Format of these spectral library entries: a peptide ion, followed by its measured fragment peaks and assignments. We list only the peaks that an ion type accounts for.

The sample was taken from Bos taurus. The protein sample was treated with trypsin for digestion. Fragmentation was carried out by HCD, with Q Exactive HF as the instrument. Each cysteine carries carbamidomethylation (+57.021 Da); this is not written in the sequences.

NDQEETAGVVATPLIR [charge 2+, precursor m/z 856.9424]
175.119	91	y1
358.134	15	b3
487.179	14	b4
498.340	37	y4
599.386	20	y5
670.429	32	y6
769.492	84	y7
868.559	19	y8
925.589	100	y9
996.633	52	y10
1097.666	55	y11
1226.718	34	y12
1355.743	24	y13
Assignment confidence: very strong

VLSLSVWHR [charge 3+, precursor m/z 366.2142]
110.071	21	immonium H
159.091	11	immonium W
173.128	100	int LS-CO
175.119	59	y1
185.165	57	a2
201.125	29	int LS
213.162	12	b2
249.633	8	y3 2+
312.177	19	y2
498.255	55	y3
597.325	26	y4
684.355	91	y5
797.443	17	y6
Assignment confidence: very strong

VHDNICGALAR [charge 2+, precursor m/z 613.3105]
110.071	94	immonium H
112.087	10	immonium R-NH3
158.091	13	y1-NH3
175.119	100	y1
237.137	33	b2
487.304	11	y5
563.778	25	y10 2+
604.309	17	parent-H2O 2+
604.800	15	parent-NH3 2+
647.331	23	y6
760.399	16	y7
874.458	32	y8
989.475	60	y9
Assignment confidence: very strong